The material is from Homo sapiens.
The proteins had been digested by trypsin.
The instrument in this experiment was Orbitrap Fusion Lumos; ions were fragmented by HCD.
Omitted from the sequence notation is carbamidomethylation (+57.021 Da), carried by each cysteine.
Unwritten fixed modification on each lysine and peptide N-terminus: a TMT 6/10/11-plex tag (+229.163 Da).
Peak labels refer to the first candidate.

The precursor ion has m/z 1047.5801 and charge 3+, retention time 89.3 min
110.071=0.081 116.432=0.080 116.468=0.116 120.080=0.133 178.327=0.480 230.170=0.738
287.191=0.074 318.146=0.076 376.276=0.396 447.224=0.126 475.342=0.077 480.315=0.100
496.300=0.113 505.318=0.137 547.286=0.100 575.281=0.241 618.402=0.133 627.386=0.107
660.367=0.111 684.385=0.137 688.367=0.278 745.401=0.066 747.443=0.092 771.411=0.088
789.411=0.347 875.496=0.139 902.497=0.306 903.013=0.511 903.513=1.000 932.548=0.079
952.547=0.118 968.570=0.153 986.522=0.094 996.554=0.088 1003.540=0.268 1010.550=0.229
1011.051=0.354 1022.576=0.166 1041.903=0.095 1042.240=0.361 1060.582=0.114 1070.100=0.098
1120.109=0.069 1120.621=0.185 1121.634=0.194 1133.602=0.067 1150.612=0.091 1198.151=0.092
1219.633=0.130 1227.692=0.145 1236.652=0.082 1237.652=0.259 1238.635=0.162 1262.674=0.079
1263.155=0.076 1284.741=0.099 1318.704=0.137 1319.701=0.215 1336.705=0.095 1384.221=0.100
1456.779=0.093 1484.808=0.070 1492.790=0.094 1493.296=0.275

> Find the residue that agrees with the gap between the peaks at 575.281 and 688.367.
Here the gap is 113.086, a match for leucine or isoleucine (L/I) with its residue mass of 113.084.

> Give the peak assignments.
ion	m/z
y1	376.276
y2	505.318
y3	618.402
y4	747.443
y5	875.496
y6	1022.576
y7	1121.634
y8	1236.652
y11 2+	903.013
y12 2+	952.547
y15 2+	1120.109
b1	287.191
b2	447.224
b3	575.281
b4	688.367
b5	789.411
b6	902.497
b7	1003.540
b8	1150.612
b9	1237.652
b10	1336.705
b14 2+	1010.550
b16 2+	1133.602
b19 2+	1318.704
y14-H2O 2+	1060.582
b5-H2O	771.411
b7-NH3	986.522
b9-H2O	1219.633
b10-NH3	1319.701
a3	547.286
a4	660.367
precursor-NH3 3+	1041.903
int PNKD	684.385
F immonium	120.080
tag ion	230.170
y11 2+ M+1	903.513
b14 2+ M+1	1011.051

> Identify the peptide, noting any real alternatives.
GCQLTITFSVPNKDVFQELEK
Confidence: 99%

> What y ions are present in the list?
y1, y2, y3, y4, y5, y6, y7, y8, y11, y12 and y15.

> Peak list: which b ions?
b1, b2, b3, b4, b5, b6, b7, b8, b9, b10, b14, b16 and b19.

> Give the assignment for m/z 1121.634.
The identity of the m/z 1121.634 peak is y7: the last 7 residues (VFQELEK), charge 1+.